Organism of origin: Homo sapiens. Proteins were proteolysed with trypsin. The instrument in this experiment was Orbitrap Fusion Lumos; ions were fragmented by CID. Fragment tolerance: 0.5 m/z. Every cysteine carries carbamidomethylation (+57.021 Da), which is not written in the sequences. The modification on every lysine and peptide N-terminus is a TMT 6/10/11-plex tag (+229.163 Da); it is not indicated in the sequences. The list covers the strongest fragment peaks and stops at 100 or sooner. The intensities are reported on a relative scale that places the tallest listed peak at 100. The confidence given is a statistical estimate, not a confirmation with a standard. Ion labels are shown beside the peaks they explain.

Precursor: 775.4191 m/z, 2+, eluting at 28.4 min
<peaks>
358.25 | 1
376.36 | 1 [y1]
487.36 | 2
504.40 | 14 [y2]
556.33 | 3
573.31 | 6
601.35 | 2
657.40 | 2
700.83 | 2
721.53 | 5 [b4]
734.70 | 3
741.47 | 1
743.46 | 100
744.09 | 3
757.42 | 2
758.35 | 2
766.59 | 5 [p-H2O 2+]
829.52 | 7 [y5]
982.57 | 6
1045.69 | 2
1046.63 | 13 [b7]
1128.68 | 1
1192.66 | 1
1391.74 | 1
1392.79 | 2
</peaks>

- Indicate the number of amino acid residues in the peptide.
  Its length is 9 residues.

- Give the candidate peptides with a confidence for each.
  QM[Oxidation]SEPLDQK
ID confidence: 99%

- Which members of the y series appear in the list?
  y1, y2 and y5.